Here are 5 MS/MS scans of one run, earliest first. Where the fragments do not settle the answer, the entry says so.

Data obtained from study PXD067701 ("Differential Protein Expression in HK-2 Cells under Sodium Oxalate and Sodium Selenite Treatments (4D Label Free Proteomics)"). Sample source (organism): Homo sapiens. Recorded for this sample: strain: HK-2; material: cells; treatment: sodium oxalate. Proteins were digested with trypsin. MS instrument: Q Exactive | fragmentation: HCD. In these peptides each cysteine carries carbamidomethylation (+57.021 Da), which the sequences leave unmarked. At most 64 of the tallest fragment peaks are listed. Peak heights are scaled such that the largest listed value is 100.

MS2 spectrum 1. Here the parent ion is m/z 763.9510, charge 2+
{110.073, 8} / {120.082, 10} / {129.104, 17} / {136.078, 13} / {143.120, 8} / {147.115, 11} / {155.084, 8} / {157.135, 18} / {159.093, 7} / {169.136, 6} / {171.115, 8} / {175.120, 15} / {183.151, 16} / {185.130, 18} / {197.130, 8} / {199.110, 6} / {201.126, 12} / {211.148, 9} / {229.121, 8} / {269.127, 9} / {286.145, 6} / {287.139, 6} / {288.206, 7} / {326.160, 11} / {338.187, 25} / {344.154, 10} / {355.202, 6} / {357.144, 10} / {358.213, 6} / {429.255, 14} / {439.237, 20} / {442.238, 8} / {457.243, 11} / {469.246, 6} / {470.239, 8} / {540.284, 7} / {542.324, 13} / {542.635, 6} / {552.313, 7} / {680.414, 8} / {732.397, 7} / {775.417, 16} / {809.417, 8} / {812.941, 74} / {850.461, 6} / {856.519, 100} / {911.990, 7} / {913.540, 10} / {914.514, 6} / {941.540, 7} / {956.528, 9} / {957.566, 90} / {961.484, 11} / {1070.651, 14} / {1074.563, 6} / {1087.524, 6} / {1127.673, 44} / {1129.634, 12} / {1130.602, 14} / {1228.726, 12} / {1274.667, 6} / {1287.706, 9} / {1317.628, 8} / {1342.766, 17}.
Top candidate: IAGGTGITPMLQVIR (99%)
Formula: C67H119N19O19S
Error: +14.7 ppm
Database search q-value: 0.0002
From protein: NADH-cytochrome b5 reductase 3 (CYB5R3, P00387)
Residues: 178-192
Order taken from the database: I1-A2, P9-V13
Peak labels:
{110.073, 8} "unknown" / {120.082, 10} "unknown" / {129.104, 17} "unknown" / {136.078, 13} "unknown" / {143.120, 8} "internal-GI-CO" / {147.115, 11} "unknown" / {155.084, 8} "unknown" / {157.135, 18} "a2" / {159.093, 7} "unknown" / {169.136, 6} "unknown" / {171.115, 8} "internal-GI" / {175.120, 15} "y1" / {183.151, 16} "unknown" / {185.130, 18} "b2" / {197.130, 8} "unknown" / {199.110, 6} "internal-TP" / {201.126, 12} "unknown" / {211.148, 9} "unknown" / {229.121, 8} "unknown" / {269.127, 9} "unknown" / {286.145, 6} "unknown" / {287.139, 6} "internal-AGGT" / {288.206, 7} "y2" / {326.160, 11} "unknown" / {338.187, 25} "unknown" / {344.154, 10} "unknown" / {355.202, 6} "unknown" / {357.144, 10} "unknown" / {358.213, 6} "unknown" / {429.255, 14} "unknown" / {439.237, 20} "b6-H2O" / {442.238, 8} "unknown" / {457.243, 11} "b6" / {469.246, 6} "unknown" / {470.239, 8} "unknown" / {540.284, 7} "unknown" / {542.324, 13} "unknown" / {542.635, 6} "unknown" / {552.313, 7} "unknown" / {680.414, 8} "unknown" / {732.397, 7} "unknown" / {775.417, 16} "unknown" / {809.417, 8} "unknown" / {812.941, 74} "unknown" / {850.461, 6} "unknown" / {856.519, 100} "y7" / {911.990, 7} "unknown" / {913.540, 10} "unknown" / {914.514, 6} "unknown" / {941.540, 7} "unknown" / {956.528, 9} "unknown" / {957.566, 90} "y8" / {961.484, 11} "unknown" / {1070.651, 14} "y9" / {1074.563, 6} "unknown" / {1087.524, 6} "unknown" / {1127.673, 44} "y10" / {1129.634, 12} "unknown" / {1130.602, 14} "unknown" / {1228.726, 12} "y11" / {1274.667, 6} "unknown" / {1287.706, 9} "unknown" / {1317.628, 8} "unknown" / {1342.766, 17} "y13".

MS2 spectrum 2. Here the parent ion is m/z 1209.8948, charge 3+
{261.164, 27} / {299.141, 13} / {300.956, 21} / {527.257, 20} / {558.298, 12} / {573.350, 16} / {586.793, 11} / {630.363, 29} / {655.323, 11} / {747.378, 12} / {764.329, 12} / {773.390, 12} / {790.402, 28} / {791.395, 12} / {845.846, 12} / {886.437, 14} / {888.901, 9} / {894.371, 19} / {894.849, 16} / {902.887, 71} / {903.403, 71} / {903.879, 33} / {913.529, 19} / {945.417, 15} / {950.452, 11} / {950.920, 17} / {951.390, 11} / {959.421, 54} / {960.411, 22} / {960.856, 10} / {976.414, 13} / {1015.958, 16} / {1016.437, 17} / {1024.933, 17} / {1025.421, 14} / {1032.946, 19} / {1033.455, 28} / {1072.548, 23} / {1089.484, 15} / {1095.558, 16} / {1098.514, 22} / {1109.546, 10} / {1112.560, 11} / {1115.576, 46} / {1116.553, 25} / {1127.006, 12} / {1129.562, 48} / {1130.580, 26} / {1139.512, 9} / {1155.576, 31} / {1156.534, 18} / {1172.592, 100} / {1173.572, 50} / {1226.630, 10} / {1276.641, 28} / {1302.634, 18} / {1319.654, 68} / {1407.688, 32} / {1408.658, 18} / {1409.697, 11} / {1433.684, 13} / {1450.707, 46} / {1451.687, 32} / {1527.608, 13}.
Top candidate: LFPNSLDQTDMHGDSEYNIMFGPDICGPGTK[Carbamyl]K (35%); or LFPNSLDQTDMHGDSEYNIMFGPDICGPGTKK[Carbamyl] (5%)
The peaks do not settle the modification site.
Peak labels (top candidate):
{261.164, 27} "b2" / {299.141, 13} "internal-PNS" / {300.956, 21} "unknown" / {527.257, 20} "unknown" / {558.298, 12} "unknown" / {573.350, 16} "y5" / {586.793, 11} "y11 2+" / {630.363, 29} "y6" / {655.323, 11} "unknown" / {747.378, 12} "unknown" / {764.329, 12} "unknown" / {773.390, 12} "y14-H2O 2+" / {790.402, 28} "y7" / {791.395, 12} "unknown" / {845.846, 12} "unknown" / {886.437, 14} "y8-NH3" / {888.901, 9} "unknown" / {894.371, 19} "b16 2+" / {894.849, 16} "unknown" / {902.887, 71} "unknown" / {903.403, 71} "unknown" / {903.879, 33} "unknown" / {913.529, 19} "unknown" / {945.417, 15} "unknown" / {950.452, 11} "unknown" / {950.920, 17} "unknown" / {951.390, 11} "unknown" / {959.421, 54} "unknown" / {960.411, 22} "unknown" / {960.856, 10} "unknown" / {976.414, 13} "unknown" / {1015.958, 16} "unknown" / {1016.437, 17} "unknown" / {1024.933, 17} "unknown" / {1025.421, 14} "unknown" / {1032.946, 19} "b18 2+" / {1033.455, 28} "b18 2+ isotope" / {1072.548, 23} "unknown" / {1089.484, 15} "b19 2+" / {1095.558, 16} "unknown" / {1098.514, 22} "y10-NH3" / {1109.546, 10} "unknown" / {1112.560, 11} "unknown" / {1115.576, 46} "y10" / {1116.553, 25} "unknown" / {1127.006, 12} "unknown" / {1129.562, 48} "unknown" / {1130.580, 26} "unknown" / {1139.512, 9} "unknown" / {1155.576, 31} "y11-NH3" / {1156.534, 18} "unknown" / {1172.592, 100} "y11" / {1173.572, 50} "unknown" / {1226.630, 10} "unknown" / {1276.641, 28} "unknown" / {1302.634, 18} "y12-NH3" / {1319.654, 68} "y12" / {1407.688, 32} "unknown" / {1408.658, 18} "unknown" / {1409.697, 11} "unknown" / {1433.684, 13} "y13-NH3" / {1450.707, 46} "y13" / {1451.687, 32} "unknown" / {1527.608, 13} "unknown".

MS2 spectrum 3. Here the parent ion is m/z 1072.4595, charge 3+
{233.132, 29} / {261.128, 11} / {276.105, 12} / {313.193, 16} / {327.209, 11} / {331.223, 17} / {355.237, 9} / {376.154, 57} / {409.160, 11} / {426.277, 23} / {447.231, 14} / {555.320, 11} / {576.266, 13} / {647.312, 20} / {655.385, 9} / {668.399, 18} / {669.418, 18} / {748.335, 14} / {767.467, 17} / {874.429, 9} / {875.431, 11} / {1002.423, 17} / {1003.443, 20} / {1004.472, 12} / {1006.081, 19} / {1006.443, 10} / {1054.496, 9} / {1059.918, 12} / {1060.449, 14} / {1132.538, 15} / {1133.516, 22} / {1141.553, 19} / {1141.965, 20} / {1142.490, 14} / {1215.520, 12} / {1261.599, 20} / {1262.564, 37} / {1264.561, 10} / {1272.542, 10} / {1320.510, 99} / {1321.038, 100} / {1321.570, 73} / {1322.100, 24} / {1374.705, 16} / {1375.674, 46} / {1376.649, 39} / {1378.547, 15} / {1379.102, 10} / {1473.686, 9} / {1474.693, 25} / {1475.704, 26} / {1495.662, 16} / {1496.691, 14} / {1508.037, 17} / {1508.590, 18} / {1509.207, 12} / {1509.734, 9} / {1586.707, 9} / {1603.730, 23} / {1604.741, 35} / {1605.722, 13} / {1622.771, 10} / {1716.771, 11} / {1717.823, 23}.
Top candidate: AQPYDPN[Deamidated]FYDETYDYGGFTMMFDDRR (65%)
Peak labels:
{233.132, 29} "unknown" / {261.128, 11} "unknown" / {276.105, 12} "unknown" / {313.193, 16} "unknown" / {327.209, 11} "unknown" / {331.223, 17} "y2" / {355.237, 9} "unknown" / {376.154, 57} "unknown" / {409.160, 11} "unknown" / {426.277, 23} "unknown" / {447.231, 14} "unknown" / {555.320, 11} "unknown" / {576.266, 13} "unknown" / {647.312, 20} "unknown" / {655.385, 9} "unknown" / {668.399, 18} "unknown" / {669.418, 18} "unknown" / {748.335, 14} "y12 2+" / {767.467, 17} "unknown" / {874.429, 9} "unknown" / {875.431, 11} "unknown" / {1002.423, 17} "y16 2+" / {1003.443, 20} "unknown" / {1004.472, 12} "unknown" / {1006.081, 19} "y24 3+" / {1006.443, 10} "unknown" / {1054.496, 9} "unknown" / {1059.918, 12} "y17 2+" / {1060.449, 14} "unknown" / {1132.538, 15} "unknown" / {1133.516, 22} "unknown" / {1141.553, 19} "unknown" / {1141.965, 20} "unknown" / {1142.490, 14} "unknown" / {1215.520, 12} "unknown" / {1261.599, 20} "unknown" / {1262.564, 37} "unknown" / {1264.561, 10} "unknown" / {1272.542, 10} "unknown" / {1320.510, 99} "unknown" / {1321.038, 100} "y21 2+" / {1321.570, 73} "unknown" / {1322.100, 24} "unknown" / {1374.705, 16} "unknown" / {1375.674, 46} "unknown" / {1376.649, 39} "unknown" / {1378.547, 15} "y22 2+" / {1379.102, 10} "unknown" / {1473.686, 9} "unknown" / {1474.693, 25} "unknown" / {1475.704, 26} "unknown" / {1495.662, 16} "y12" / {1496.691, 14} "unknown" / {1508.037, 17} "unknown" / {1508.590, 18} "y24 2+" / {1509.207, 12} "unknown" / {1509.734, 9} "unknown" / {1586.707, 9} "unknown" / {1603.730, 23} "unknown" / {1604.741, 35} "unknown" / {1605.722, 13} "unknown" / {1622.771, 10} "unknown" / {1716.771, 11} "unknown" / {1717.823, 23} "unknown".

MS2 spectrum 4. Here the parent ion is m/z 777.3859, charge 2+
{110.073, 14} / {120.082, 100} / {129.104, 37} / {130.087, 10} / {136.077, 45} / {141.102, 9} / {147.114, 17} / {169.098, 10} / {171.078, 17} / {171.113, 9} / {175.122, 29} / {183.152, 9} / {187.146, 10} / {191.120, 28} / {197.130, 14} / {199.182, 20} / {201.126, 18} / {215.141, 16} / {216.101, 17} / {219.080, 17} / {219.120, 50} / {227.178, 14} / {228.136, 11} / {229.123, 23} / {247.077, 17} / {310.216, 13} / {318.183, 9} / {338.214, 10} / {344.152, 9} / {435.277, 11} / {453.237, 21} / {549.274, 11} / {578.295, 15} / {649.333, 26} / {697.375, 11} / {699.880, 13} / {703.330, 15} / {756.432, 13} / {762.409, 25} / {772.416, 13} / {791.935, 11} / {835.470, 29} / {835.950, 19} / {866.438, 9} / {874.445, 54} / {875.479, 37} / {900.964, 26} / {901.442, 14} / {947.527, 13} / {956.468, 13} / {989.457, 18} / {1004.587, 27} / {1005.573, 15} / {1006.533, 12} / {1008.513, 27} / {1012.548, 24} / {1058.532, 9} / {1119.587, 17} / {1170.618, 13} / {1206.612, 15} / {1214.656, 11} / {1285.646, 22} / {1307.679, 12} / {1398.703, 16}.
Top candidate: DMTSDGGGWIVFLR (70%)
Peak labels:
{110.073, 14} "unknown" / {120.082, 100} "imm. F" / {129.104, 37} "unknown" / {130.087, 10} "unknown" / {136.077, 45} "unknown" / {141.102, 9} "unknown" / {147.114, 17} "unknown" / {169.098, 10} "unknown" / {171.078, 17} "unknown" / {171.113, 9} "unknown" / {175.122, 29} "y1" / {183.152, 9} "unknown" / {187.146, 10} "unknown" / {191.120, 28} "unknown" / {197.130, 14} "unknown" / {199.182, 20} "unknown" / {201.126, 18} "unknown" / {215.141, 16} "unknown" / {216.101, 17} "unknown" / {219.080, 17} "a2" / {219.120, 50} "unknown" / {227.178, 14} "unknown" / {228.136, 11} "unknown" / {229.123, 23} "unknown" / {247.077, 17} "b2" / {310.216, 13} "unknown" / {318.183, 9} "unknown" / {338.214, 10} "unknown" / {344.152, 9} "unknown" / {435.277, 11} "y3" / {453.237, 21} "unknown" / {549.274, 11} "unknown" / {578.295, 15} "unknown" / {649.333, 26} "unknown" / {697.375, 11} "unknown" / {699.880, 13} "unknown" / {703.330, 15} "unknown" / {756.432, 13} "unknown" / {762.409, 25} "unknown" / {772.416, 13} "unknown" / {791.935, 11} "unknown" / {835.470, 29} "unknown" / {835.950, 19} "unknown" / {866.438, 9} "unknown" / {874.445, 54} "unknown" / {875.479, 37} "unknown" / {900.964, 26} "unknown" / {901.442, 14} "unknown" / {947.527, 13} "unknown" / {956.468, 13} "unknown" / {989.457, 18} "unknown" / {1004.587, 27} "y9" / {1005.573, 15} "unknown" / {1006.533, 12} "unknown" / {1008.513, 27} "unknown" / {1012.548, 24} "unknown" / {1058.532, 9} "unknown" / {1119.587, 17} "y10" / {1170.618, 13} "unknown" / {1206.612, 15} "y11" / {1214.656, 11} "unknown" / {1285.646, 22} "unknown" / {1307.679, 12} "y12" / {1398.703, 16} "unknown".

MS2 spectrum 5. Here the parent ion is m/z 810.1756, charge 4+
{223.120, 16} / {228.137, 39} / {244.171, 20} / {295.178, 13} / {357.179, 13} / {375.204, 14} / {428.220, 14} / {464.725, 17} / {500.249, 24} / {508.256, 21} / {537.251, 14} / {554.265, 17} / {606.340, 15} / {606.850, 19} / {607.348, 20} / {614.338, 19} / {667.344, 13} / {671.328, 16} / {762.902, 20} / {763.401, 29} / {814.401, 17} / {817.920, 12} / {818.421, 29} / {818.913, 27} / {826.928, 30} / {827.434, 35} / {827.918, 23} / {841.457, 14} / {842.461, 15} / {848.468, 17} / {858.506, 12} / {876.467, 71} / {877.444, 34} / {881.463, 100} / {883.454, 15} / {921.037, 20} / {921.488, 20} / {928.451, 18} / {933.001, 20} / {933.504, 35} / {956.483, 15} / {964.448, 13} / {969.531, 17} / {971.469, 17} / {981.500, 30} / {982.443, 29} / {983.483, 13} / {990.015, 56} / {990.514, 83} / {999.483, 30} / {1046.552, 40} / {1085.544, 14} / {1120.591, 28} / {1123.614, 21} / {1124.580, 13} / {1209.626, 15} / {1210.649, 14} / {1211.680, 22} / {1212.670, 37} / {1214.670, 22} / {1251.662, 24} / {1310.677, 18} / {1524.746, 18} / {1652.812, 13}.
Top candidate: EVK[Carbamyl]GDLENAFLNLVQCIQNKPLYFADR (25%); or [Carbamyl]-EVKGDLENAFLNLVQCIQNKPLYFADR (5%)
The peaks do not settle the modification site.
Peak labels (top candidate):
{223.120, 16} "unknown" / {228.137, 39} "unknown" / {244.171, 20} "unknown" / {295.178, 13} "unknown" / {357.179, 13} "internal-LEN" / {375.204, 14} "y9 3+" / {428.220, 14} "internal-LENA" / {464.725, 17} "b8 2+" / {500.249, 24} "b9 2+" / {508.256, 21} "y4" / {537.251, 14} "unknown" / {554.265, 17} "b5-H2O" / {606.340, 15} "unknown" / {606.850, 19} "unknown" / {607.348, 20} "unknown" / {614.338, 19} "unknown" / {667.344, 13} "b6-H2O" / {671.328, 16} "y5" / {762.902, 20} "y12 2+" / {763.401, 29} "y12 2+ isotope" / {814.401, 17} "b7" / {817.920, 12} "y13-H2O 2+" / {818.421, 29} "y13-NH3 2+" / {818.913, 27} "unknown" / {826.928, 30} "y13 2+" / {827.434, 35} "y13 2+ isotope" / {827.918, 23} "unknown" / {841.457, 14} "unknown" / {842.461, 15} "unknown" / {848.468, 17} "unknown" / {858.506, 12} "unknown" / {876.467, 71} "y14 2+" / {877.444, 34} "unknown" / {881.463, 100} "y7" / {883.454, 15} "unknown" / {921.037, 20} "unknown" / {921.488, 20} "unknown" / {928.451, 18} "b8" / {933.001, 20} "y15 2+" / {933.504, 35} "y15 2+ isotope" / {956.483, 15} "unknown" / {964.448, 13} "unknown" / {969.531, 17} "unknown" / {971.469, 17} "unknown" / {981.500, 30} "y16-NH3 2+" / {982.443, 29} "b9-NH3" / {983.483, 13} "unknown" / {990.015, 56} "y16 2+" / {990.514, 83} "y16 2+ isotope" / {999.483, 30} "b9" / {1046.552, 40} "y17 2+" / {1085.544, 14} "unknown" / {1120.591, 28} "unknown" / {1123.614, 21} "y9" / {1124.580, 13} "unknown" / {1209.626, 15} "unknown" / {1210.649, 14} "unknown" / {1211.680, 22} "unknown" / {1212.670, 37} "unknown" / {1214.670, 22} "unknown" / {1251.662, 24} "y10" / {1310.677, 18} "unknown" / {1524.746, 18} "y12" / {1652.812, 13} "y13".